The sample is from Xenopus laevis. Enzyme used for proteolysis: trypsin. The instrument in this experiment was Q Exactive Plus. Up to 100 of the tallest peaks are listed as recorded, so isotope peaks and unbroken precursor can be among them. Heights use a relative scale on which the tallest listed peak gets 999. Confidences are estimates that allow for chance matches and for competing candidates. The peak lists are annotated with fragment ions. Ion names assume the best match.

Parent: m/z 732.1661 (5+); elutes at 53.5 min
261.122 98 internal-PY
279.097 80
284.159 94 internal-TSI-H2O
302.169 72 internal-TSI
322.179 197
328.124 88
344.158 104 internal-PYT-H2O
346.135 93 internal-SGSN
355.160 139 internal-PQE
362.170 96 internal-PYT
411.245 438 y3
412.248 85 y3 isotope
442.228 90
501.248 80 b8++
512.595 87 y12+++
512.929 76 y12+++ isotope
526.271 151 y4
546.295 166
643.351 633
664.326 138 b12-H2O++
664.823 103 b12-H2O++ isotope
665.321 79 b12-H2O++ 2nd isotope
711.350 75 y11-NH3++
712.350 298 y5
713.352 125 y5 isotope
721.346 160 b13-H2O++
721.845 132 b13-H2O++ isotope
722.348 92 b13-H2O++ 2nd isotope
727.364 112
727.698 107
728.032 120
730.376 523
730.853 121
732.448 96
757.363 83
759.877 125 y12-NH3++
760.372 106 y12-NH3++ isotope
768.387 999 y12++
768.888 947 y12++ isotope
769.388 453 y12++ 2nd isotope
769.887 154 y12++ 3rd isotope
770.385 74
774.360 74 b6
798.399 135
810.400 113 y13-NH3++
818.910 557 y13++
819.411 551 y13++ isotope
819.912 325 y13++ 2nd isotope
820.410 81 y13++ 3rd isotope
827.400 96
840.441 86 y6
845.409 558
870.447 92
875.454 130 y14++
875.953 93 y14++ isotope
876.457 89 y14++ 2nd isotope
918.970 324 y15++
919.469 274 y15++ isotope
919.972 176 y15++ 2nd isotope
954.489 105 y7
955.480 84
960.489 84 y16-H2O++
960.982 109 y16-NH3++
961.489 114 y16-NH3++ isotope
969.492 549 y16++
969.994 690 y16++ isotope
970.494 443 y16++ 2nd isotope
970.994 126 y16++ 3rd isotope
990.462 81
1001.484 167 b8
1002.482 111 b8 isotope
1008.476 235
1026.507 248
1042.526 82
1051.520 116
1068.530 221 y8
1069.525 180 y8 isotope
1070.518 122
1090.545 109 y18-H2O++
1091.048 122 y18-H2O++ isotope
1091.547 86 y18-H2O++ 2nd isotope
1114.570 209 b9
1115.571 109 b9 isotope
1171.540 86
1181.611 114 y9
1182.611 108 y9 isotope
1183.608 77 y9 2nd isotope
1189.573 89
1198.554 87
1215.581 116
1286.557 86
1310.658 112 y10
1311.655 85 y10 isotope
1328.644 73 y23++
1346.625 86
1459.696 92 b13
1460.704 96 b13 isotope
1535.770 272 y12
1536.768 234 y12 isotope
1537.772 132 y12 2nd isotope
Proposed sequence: IMQTYHINISGSNPYTSITPQEINNKWDHVR
How sure: 0.99
Explained intensity: 73%
Observed mass: 3655.794 Da
Stretches of unproven order: I1-H6, I7-N8, S10-N13, P14-Y15, P20-Q21, H29-R31